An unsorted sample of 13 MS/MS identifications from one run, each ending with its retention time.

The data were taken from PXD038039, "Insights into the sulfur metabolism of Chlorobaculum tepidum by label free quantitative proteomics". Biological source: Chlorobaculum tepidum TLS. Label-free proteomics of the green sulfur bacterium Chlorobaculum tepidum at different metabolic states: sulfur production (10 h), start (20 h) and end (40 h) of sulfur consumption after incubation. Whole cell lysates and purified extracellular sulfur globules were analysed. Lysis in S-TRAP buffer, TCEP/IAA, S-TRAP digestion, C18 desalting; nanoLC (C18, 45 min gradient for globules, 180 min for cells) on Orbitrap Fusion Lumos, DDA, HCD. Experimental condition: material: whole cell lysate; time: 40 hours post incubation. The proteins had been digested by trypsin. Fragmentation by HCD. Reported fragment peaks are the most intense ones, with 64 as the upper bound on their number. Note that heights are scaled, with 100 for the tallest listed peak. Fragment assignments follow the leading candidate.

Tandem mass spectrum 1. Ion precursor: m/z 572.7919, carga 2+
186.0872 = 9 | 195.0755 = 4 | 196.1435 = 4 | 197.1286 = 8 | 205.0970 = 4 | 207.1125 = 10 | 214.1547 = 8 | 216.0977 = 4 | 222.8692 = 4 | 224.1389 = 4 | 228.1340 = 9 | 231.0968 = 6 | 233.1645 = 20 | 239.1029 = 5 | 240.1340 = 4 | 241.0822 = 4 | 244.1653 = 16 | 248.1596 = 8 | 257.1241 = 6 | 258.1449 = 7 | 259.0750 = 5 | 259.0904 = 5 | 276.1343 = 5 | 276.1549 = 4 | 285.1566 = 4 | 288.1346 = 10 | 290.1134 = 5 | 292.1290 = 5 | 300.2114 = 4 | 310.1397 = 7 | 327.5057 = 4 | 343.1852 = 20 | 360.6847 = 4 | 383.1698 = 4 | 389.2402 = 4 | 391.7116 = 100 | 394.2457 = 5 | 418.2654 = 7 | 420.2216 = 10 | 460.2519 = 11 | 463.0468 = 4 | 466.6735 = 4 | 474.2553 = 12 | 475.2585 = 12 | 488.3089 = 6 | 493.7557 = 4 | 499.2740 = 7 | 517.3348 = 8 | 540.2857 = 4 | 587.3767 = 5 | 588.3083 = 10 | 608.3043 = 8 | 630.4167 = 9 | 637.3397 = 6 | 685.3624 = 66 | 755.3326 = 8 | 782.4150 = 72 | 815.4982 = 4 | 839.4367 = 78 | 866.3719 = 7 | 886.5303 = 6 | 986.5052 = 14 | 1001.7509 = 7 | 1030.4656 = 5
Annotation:
ion	m/z
y4	460.2519
y5 +Q	588.3083
y6 +P	685.3624
y6(2+)	343.1852
y7 +P	782.4150
y7(2+)	391.7116
y8 +G	839.4367
y8(2+)	420.2216
y9 +F	986.5052
y9(2+)	493.7557
b3-H2O	288.1346
internal QG	186.0872
internal FG	205.0970
internal SFG	292.1290
internal PPQGLD	608.3043
Proposed peptide: ASFGPPQGLDR (confidence 99%)
Looks chimeric with: EEAGQIVTGLK, charge 2, m/z 572.81; its peaks: b2 259.0904, y4 418.2654, y5 517.3348, y6 630.4167, y8 815.4982, y9 886.5303
Retention time: 81.6 min

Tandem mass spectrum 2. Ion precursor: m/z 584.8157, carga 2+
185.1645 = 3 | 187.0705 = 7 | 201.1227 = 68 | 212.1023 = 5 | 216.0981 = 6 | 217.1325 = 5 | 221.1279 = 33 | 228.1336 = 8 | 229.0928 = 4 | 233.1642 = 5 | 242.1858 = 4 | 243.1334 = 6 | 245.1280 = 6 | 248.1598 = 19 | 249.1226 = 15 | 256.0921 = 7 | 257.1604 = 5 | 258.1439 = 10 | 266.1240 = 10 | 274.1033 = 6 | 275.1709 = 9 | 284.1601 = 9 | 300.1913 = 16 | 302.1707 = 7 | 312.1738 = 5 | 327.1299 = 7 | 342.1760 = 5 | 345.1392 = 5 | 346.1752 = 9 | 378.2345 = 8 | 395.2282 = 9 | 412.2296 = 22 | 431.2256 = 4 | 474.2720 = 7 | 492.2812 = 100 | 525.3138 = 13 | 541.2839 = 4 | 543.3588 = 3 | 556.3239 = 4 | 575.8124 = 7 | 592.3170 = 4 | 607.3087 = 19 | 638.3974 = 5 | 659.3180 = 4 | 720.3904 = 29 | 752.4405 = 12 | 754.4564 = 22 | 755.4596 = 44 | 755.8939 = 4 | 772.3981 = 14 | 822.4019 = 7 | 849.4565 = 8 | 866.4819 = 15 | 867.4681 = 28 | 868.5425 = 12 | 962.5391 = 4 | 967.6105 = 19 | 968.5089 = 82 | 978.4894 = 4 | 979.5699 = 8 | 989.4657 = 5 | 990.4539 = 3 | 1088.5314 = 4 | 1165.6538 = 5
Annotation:
ion	m/z
y2 +TK	248.1598
y3 +F	395.2282
y4 +P	492.2812
y5 +D	607.3087
y6 +L	720.3904
y7 +F	867.4681
y8 +T	968.5089
b2 +TV	201.1227
b3 +T	302.1707
y4-H2O	474.2720
y7-H2O	849.4565
b3-H2O	284.1601
b4-H2O	431.2256
parent-H2O(2+)	575.8124
internal PF-CO	217.1325
internal TF-CO	221.1279
internal PF	245.1280
internal TF	249.1226
internal PFT	346.1752
Proposed peptide: TVTFLDPFTK (confidence 99%)
Looks chimeric with: LKADSAWLNNLLHQK, charge 3, m/z 584.33; its peaks: b2 242.1858, y2 275.1709, y3 412.2296, y4 525.3138, y5 638.3974, y6 752.4405, b7 772.3981, y7 866.4819, y8 979.5699, y9 1165.6538
Retention time: 142.5 min

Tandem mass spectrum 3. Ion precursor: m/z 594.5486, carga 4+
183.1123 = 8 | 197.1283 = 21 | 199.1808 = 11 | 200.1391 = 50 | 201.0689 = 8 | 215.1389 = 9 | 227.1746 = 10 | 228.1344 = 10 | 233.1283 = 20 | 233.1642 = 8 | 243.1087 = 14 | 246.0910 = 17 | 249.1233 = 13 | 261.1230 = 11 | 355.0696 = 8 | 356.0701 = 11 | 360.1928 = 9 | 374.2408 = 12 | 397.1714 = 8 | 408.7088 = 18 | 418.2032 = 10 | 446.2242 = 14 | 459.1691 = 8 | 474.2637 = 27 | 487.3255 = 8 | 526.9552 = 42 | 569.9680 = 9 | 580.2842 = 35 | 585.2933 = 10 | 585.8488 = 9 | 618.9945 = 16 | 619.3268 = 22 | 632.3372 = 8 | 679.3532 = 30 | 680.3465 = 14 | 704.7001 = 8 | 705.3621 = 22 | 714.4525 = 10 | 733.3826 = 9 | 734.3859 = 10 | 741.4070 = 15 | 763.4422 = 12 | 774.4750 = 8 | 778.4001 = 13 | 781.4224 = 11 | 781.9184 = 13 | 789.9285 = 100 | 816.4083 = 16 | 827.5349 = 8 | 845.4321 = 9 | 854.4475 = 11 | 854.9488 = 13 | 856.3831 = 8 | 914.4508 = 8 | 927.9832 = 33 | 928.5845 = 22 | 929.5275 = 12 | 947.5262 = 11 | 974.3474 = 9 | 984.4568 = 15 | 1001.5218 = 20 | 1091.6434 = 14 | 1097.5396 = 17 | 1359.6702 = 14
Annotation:
ion	m/z
y4	580.2842
y5 +V	679.3532
y6 +H	816.4083
y6(2+)	408.7088
y12(2+)	741.4070
y13(2+) +P	789.9285
y13(3+)	526.9552
y14(2+) +E	854.4475
y14(3+)	569.9680
y15(2+) +F	927.9832
y15(3+)	618.9945
y16(2+) +F	1001.5218
b2 +MN	246.0910
y13-NH3(2+)	781.4224
y15(3+)+i	619.3268
y13-NH3(2+)+i	781.9184
y14(2+)+i	854.9488
Proposed peptide: MNQFFEPPRVEALHVQNYR (confidence 99%)
Looks chimeric with: NIPVYVLNTWHPDSK, charge 3, m/z 594.98; its peaks: b2 228.1344, y4 446.2242, y8 984.4568, y9 1097.5396, y11 1359.6702
Retention time: 133.5 min

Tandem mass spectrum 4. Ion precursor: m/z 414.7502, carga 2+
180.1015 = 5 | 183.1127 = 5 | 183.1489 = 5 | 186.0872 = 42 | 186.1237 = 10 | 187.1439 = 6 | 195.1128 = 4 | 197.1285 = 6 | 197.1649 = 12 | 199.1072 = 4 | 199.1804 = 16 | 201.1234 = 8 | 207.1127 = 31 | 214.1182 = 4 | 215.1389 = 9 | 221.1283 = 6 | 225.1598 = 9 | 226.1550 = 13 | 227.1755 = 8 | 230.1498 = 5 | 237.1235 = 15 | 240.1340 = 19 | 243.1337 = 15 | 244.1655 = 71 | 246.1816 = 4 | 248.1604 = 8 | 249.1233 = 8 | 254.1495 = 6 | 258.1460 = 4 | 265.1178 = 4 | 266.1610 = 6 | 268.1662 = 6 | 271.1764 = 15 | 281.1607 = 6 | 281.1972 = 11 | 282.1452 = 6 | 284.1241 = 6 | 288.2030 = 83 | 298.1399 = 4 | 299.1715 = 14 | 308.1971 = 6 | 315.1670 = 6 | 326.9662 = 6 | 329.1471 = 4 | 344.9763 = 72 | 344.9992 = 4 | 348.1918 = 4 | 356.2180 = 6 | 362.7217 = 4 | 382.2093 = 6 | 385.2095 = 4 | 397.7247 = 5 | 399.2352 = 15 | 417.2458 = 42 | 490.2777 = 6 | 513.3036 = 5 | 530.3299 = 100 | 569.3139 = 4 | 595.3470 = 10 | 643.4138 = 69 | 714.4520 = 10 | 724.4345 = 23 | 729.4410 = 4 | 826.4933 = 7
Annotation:
ion	m/z
y2 +IR	288.2030
y3 +E	417.2458
y4 +I	530.3299
y5 +I	643.4138
y6 +A	714.4520
b2 +NA	186.0872
b3 +I	299.1715
y3-H2O	399.2352
y4-NH3	513.3036
b3-H2O	281.1607
b3-NH3	282.1452
a3	271.1764
internal II-CO	199.1804
internal IE-CO	215.1389
internal II	227.1755
internal IE	243.1337
internal IIE	356.2180
Proposed peptide: NAIIEIR (confidence 99%)
Retention time: 86.1 min

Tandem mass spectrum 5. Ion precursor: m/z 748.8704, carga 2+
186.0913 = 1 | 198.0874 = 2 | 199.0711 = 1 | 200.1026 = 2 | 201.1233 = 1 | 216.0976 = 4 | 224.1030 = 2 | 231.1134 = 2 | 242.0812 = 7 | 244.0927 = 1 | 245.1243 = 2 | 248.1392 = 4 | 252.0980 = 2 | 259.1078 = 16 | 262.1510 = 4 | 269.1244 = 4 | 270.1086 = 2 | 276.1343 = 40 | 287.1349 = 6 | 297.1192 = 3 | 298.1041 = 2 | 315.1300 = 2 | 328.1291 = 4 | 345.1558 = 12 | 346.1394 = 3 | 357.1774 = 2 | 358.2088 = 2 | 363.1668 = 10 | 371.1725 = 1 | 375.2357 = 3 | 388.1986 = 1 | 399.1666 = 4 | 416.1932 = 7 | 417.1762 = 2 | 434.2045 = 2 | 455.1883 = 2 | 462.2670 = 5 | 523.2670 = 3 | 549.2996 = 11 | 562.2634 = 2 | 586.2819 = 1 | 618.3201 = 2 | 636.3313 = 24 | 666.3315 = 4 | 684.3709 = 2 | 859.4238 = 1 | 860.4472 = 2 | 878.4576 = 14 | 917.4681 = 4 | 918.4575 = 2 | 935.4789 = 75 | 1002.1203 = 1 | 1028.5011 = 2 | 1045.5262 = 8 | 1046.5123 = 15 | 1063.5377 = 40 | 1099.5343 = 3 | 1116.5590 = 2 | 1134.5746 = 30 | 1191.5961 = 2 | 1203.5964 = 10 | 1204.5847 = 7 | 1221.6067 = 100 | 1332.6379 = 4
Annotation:
ion	m/z
y2 +SR	262.1510
y3 +L	375.2357
y4 +S	462.2670
y5 +S	549.2996
y6 +S	636.3313
y8 +EL	878.4576
y9 +G	935.4789
y10 +Q	1063.5377
y11 +A	1134.5746
y12 +S	1221.6067
b2 +FQ	276.1343
b3 +S	363.1668
b4 +A	434.2045
b5 +Q	562.2634
y2-NH3	245.1243
y3-NH3	358.2088
y6-H2O	618.3201
y8-H2O	860.4472
y9-H2O	917.4681
y9-NH3	918.4575
y10-H2O	1045.5262
y10-NH3	1046.5123
y10-H2O(2+)	523.2670
y11-H2O	1116.5590
y12-H2O	1203.5964
y12-NH3	1204.5847
y13-NH3	1332.6379
y13-H2O(2+)	666.3315
b2-NH3	259.1078
b3-H2O	345.1558
b3-NH3	346.1394
b4-H2O	416.1932
b4-NH3	417.1762
a2	248.1392
internal QS-H2O	198.0874
internal AQ	200.1026
internal LS	201.1233
internal QS	216.0976
internal QSA-H2O	269.1244
internal QSA	287.1349
internal QGE-H2O	297.1192
internal QGE	315.1300
Proposed peptide: FQSAQGELSSSLSR (confidence 99%)
Retention time: 81.1 min

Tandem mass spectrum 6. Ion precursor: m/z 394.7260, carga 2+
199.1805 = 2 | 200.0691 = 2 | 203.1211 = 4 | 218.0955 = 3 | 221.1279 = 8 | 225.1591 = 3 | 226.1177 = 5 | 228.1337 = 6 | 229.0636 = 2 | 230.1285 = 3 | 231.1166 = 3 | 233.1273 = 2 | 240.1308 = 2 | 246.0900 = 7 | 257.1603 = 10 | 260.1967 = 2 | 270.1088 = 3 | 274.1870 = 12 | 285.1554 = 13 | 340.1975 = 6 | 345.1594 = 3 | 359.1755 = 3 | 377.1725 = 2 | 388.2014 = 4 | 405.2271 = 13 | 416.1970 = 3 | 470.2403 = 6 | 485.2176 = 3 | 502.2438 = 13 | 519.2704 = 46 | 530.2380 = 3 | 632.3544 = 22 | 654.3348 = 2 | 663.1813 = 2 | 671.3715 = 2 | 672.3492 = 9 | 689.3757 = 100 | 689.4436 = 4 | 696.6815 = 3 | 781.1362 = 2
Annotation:
ion	m/z
y2 +VR	274.1870
y3 +M	405.2271
y4 +N	519.2704
y5 +L	632.3544
y6 +G	689.3757
y2-NH3	257.1603
y3-NH3	388.2014
y4-NH3	502.2438
y6-NH3	672.3492
internal MV-CO	203.1211
internal NM-CO	218.0955
internal LN	228.1337
internal MV	231.1166
internal NM	246.0900
internal GLN	285.1554
internal NMV	345.1594
internal LNM	359.1755
internal GLNM	416.1970
Proposed peptide: VGLNMVR (confidence 99%)
Retention time: 77.0 min

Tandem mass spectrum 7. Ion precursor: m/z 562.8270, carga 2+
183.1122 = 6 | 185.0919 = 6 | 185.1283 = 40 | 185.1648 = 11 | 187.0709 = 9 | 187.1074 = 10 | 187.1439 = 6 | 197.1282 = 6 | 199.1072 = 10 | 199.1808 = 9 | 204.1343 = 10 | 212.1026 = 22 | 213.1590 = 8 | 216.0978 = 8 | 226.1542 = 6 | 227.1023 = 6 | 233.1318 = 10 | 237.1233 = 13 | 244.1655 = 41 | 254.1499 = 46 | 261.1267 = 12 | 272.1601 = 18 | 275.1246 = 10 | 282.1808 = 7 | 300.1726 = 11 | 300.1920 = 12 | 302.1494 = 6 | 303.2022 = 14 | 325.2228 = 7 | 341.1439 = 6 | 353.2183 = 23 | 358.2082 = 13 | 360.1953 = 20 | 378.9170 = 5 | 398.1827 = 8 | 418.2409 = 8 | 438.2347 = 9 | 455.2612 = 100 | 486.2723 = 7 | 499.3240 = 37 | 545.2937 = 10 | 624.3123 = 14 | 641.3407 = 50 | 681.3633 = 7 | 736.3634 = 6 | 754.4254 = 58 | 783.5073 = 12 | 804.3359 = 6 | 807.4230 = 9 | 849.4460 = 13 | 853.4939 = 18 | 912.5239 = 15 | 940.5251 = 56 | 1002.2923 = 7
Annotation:
ion	m/z
y2 +PK	244.1655
y3 +N	358.2082
y4 +P	455.2612
y5 +W	641.3407
y6 +I	754.4254
y7 +V	853.4939
y8 +S	940.5251
b2 +AL	185.1283
b3 +S	272.1601
y2-H2O	226.1542
y4-NH3	438.2347
y5-NH3	624.3123
b3-H2O	254.1499
b4-H2O	353.2183
internal VI-CO	185.1648
internal SV	187.1074
internal PN	212.1026
internal VI	213.1590
internal LSV-H2O	282.1808
internal IW	300.1726
internal LSV	300.1920
internal WPN	398.1827
internal SVIW	486.2723
Proposed peptide: ALSVIWPNPK (confidence 99%)
Retention time: 121.6 min

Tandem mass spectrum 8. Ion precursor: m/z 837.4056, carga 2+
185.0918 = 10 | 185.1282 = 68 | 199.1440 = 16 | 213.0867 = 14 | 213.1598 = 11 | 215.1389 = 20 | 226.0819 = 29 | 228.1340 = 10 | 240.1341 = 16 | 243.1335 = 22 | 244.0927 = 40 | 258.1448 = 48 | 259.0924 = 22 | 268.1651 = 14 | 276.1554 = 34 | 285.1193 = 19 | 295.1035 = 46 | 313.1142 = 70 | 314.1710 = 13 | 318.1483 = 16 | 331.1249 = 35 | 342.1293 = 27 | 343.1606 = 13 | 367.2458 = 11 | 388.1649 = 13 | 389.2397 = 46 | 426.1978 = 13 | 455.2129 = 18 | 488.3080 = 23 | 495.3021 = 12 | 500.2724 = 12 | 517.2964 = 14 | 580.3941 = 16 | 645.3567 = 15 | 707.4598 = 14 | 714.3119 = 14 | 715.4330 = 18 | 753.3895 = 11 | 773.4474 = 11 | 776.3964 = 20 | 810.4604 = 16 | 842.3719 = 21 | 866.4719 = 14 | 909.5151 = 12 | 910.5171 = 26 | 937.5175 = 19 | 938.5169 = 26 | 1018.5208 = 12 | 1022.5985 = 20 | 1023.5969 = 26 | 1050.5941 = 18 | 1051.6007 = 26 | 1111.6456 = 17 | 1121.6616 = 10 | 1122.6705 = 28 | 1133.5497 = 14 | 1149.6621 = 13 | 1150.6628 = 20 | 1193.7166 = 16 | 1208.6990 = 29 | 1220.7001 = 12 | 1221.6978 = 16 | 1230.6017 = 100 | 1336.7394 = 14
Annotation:
ion	m/z
y2 +EK	276.1554
y3 +I	389.2397
y4 +Q	517.2964
y5 +Q	645.3567
y6 +M	776.3964
y8 +EI	1018.5208
y9 +D	1133.5497
y10 +P	1230.6017
b2 +EN	244.0927
b3 +S	331.1249
y2-H2O	258.1448
y4-NH3	500.2724
b2-H2O	226.0819
b3-H2O	313.1142
b4-H2O	426.1978
internal PDE	342.1293
internal MQQ	388.1649
internal LPDE	455.2129
internal PDEIMQ	714.3119
Proposed peptide: ENSLPDEIMQQIEK (confidence 99%)
Retention time: 143.5 min

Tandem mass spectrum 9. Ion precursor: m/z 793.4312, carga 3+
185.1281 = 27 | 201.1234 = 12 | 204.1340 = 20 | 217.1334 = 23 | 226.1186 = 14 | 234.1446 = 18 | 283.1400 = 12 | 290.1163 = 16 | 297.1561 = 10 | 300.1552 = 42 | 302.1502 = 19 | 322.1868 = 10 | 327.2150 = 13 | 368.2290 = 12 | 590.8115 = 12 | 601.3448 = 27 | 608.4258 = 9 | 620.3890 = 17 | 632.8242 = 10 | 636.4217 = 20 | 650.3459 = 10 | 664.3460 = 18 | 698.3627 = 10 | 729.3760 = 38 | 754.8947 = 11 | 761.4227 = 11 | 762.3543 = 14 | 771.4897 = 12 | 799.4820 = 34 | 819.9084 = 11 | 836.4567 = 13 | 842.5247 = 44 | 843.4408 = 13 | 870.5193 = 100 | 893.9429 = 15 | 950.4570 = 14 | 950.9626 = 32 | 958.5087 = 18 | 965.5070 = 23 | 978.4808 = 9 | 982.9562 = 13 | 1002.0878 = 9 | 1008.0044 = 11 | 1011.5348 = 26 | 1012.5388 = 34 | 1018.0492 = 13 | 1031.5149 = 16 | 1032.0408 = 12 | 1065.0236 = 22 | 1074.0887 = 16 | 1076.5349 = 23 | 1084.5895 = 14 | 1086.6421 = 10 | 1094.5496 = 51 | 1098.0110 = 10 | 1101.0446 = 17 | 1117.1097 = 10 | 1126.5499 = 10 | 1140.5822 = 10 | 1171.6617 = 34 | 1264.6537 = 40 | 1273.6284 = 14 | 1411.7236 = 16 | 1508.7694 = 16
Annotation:
ion	m/z
y2 +GK	204.1340
y5 +RFI	620.3890
y7 +TD	836.4567
y8 +E	965.5070
y9 +E	1094.5496
y11 +GI	1264.6537
y11(2+)	632.8242
y12 +F	1411.7236
y13 +P	1508.7694
y13(2+)	754.8947
b3 +LGR	327.2150
b6 +PVL	636.4217
b7 +Y	799.4820
b8 +A	870.5193
b11 +PFG	1171.6617
y9-H2O	1076.5349
a6	608.4258
a7	771.4897
a8	842.5247
internal GIE	300.1552
internal PFG	302.1502
Proposed peptide: LGRPVLYAPFGIEETDRFIGK (confidence 99%)
Retention time: 157.3 min

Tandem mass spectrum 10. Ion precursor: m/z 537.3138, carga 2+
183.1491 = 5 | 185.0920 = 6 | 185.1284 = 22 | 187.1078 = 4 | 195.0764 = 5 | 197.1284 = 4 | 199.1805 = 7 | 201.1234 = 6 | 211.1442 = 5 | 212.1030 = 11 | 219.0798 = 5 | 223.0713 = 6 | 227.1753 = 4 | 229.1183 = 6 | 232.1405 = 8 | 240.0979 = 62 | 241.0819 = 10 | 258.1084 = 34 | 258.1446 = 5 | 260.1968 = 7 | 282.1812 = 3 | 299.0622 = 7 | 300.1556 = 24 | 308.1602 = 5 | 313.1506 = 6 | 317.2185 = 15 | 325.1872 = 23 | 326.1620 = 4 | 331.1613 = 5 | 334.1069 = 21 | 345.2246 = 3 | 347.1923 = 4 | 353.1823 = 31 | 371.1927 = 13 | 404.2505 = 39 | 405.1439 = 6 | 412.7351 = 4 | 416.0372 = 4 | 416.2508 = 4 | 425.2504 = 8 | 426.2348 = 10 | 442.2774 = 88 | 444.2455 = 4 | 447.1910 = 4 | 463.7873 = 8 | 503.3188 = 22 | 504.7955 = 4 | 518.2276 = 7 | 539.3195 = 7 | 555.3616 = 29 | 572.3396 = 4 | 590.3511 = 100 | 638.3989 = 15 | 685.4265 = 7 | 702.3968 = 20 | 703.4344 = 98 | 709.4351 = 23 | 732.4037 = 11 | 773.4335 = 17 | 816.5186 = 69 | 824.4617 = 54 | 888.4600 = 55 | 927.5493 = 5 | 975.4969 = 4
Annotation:
ion	m/z
y2 +LK	260.1968
y3 +G	317.2185
y4 +S	404.2505
y5 +V	503.3188
y6 +S	590.3511
y7 +L	703.4344
y8 +I	816.5186
b2 +EQ	258.1084
b3 +I	371.1927
y6-H2O	572.3396
y7-H2O	685.4265
y9-NH3	927.5493
y9-H2O(2+)	463.7873
b2-H2O	240.0979
b2-NH3	241.0819
b3-H2O	353.1823
internal SV	187.1078
internal IL-CO	199.1805
internal LS	201.1234
internal IL	227.1753
internal SGL	258.1446
internal SVSG	331.1613
Proposed peptide: EQILSVSGLK (confidence 99%)
Looks chimeric with: AIDAM[Oxidation]IPIGR, charge 2, m/z 536.79; its peaks: b2 185.1284, y2 232.1405, b3 300.1556, y3 345.2246, y4 442.2774, b5 518.2276, y5 555.3616, y6 702.3968, y7 773.4335, y8 888.4600
Retention time: 101.9 min

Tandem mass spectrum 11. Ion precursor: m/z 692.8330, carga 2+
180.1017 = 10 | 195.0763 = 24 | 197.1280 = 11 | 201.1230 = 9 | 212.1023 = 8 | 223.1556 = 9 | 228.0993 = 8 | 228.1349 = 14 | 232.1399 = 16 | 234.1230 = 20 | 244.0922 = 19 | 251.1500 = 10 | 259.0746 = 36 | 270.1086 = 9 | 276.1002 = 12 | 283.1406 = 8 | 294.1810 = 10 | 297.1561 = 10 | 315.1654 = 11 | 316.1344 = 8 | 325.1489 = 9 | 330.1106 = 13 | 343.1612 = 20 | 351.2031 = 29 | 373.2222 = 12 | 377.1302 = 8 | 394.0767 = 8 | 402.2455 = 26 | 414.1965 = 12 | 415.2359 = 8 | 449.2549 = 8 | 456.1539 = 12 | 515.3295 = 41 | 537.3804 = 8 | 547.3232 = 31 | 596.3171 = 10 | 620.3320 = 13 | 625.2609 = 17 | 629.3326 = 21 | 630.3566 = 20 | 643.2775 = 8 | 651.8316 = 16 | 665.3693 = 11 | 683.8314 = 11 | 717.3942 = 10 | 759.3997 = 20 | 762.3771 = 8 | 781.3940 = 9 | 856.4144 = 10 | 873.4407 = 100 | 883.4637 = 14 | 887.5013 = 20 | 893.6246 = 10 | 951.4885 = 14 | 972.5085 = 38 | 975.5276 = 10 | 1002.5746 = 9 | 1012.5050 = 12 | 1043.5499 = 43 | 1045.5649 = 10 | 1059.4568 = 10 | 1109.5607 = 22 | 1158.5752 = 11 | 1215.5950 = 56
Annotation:
ion	m/z
y2 +FK	294.1810
y3 +G	351.2031
y5 +PV	547.3232
y7 +SM[Oxidation]	781.3940
y9 +GL	951.4885
y11 +AS	1109.5607
b2 +QM[Oxidation]	276.1002
y7-CH4SO	717.3942
y9-CH4SO	887.5013
y11-CH4SO	1045.5649
b2-CH4SO	212.1023
b2-NH3	259.0746
b3-CH4SO	283.1406
b3-NH3	330.1106
parent-H2O(2+)	683.8314
Proposed peptide: QM[Oxidation]ASGLSM[Oxidation]PVGFK (confidence 99%)
Looks chimeric with: AVGDAVNEDLGIGR, charge 2, m/z 693.35; its peaks: b3 228.1349, y2 232.1399, b4 343.1612, y4 402.2455, b5 414.1965, y5 515.3295, y6 630.3566, y7 759.3997, y8 873.4407, y9 972.5085, y10 1043.5499, y11 1158.5752, y12 1215.5950
Retention time: 94.8 min

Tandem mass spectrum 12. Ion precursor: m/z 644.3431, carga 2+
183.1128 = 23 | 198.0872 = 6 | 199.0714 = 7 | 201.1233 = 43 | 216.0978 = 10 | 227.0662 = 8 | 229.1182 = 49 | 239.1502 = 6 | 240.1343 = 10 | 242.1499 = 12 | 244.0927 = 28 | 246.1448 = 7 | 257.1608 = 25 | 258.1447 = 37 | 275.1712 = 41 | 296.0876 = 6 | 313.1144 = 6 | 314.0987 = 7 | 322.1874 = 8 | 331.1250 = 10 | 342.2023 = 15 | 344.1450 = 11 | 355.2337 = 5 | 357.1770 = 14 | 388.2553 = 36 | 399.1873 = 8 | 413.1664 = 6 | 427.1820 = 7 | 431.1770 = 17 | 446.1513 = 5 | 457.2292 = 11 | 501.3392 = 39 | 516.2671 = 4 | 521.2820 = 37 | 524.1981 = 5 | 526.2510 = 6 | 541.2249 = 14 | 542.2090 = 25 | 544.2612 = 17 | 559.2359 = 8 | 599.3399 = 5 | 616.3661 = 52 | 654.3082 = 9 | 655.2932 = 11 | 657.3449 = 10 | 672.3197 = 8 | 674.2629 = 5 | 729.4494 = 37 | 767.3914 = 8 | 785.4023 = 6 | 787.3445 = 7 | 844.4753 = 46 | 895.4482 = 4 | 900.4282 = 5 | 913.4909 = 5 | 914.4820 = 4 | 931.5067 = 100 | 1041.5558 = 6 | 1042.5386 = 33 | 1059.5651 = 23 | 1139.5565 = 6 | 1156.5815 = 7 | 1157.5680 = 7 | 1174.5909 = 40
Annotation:
ion	m/z
y2 +QK	275.1712
y3 +L	388.2553
y4 +L	501.3392
y5 +D	616.3661
y6 +L	729.4494
y7 +D	844.4753
y8 +S	931.5067
y9 +Q	1059.5651
y10 +D	1174.5909
b2 +LD	229.1182
b3 +Q	357.1770
b5 +SD	559.2359
b6 +L	672.3197
b7 +D	787.3445
b8 +L	900.4282
y2-H2O	257.1608
y2-NH3	258.1447
y5-NH3	599.3399
y8-H2O	913.4909
y8-NH3	914.4820
y9-H2O	1041.5558
y9-NH3	1042.5386
y9-H2O(2+)	521.2820
y10-H2O	1156.5815
y10-NH3	1157.5680
b4-NH3	427.1820
b5-H2O	541.2249
b5-NH3	542.2090
b6-H2O	654.3082
b6-NH3	655.2932
a2	201.1233
internal QS-H2O	198.0872
internal QS	216.0978
internal LQ	242.1499
internal DQ	244.0927
internal DQS-H2O	313.1144
internal DQS	331.1250
internal LDL	342.2023
internal DLD	344.1450
internal LLQ	355.2337
internal SDLD	431.1770
internal DQSD	446.1513
internal DLDL	457.2292
Proposed peptide: LDQSDLDLLQK (confidence 99%)
Retention time: 108.9 min

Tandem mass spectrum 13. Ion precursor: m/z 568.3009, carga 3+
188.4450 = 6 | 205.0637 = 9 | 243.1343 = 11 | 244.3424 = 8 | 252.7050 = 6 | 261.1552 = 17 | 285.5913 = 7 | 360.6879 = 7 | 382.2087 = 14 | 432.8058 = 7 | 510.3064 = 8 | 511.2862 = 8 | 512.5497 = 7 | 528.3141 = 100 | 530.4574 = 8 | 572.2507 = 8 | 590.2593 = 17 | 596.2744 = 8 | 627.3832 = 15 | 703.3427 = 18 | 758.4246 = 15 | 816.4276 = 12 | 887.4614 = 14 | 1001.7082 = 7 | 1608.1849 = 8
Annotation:
ion	m/z
y2 +NK	261.1552
y5 +PGL	528.3141
y6 +V	627.3832
y7 +M	758.4246
y8 +E	887.4614
b2 +M[Oxidation]G	205.0637
b6	590.2593
b7 +L	703.3427
b8 +I	816.4276
y5-NH3	511.2862
b6-H2O	572.2507
internal IE	243.1343
internal PGLN	382.2087
Proposed peptide: M[Oxidation]GSIQGLIEMVPGLNK (confidence 99%)
Retention time: 166.5 min